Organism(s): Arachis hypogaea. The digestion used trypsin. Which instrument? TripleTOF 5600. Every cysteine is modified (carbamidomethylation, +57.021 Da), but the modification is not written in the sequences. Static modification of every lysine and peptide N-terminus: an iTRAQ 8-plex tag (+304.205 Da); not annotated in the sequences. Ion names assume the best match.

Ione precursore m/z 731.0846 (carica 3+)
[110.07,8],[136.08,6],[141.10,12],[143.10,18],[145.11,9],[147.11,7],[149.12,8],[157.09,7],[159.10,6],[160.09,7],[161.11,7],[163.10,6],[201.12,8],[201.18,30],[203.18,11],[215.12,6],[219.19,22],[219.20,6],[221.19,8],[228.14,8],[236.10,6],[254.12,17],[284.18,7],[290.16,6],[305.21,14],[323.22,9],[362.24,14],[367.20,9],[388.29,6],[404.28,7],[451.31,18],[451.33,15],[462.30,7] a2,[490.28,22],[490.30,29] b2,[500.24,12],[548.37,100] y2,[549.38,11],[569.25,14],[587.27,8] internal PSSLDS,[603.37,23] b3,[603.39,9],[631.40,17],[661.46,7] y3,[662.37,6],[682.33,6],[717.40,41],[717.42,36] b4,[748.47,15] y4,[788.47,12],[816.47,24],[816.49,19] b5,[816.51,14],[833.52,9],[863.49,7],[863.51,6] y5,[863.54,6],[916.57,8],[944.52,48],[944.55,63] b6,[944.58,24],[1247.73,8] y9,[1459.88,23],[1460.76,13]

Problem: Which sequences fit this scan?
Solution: GQINVQPSSLDSLPK
Match confidence: 0.99

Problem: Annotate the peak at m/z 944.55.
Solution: The peak at m/z 944.55 is assigned to b6, which represents the first 6 residues (GQINVQ), charge 1+.

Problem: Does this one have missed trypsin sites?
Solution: The peptide contains none.

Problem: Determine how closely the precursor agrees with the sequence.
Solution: From the calculated m/z, 731.0896, an error of -6.8 ppm follows.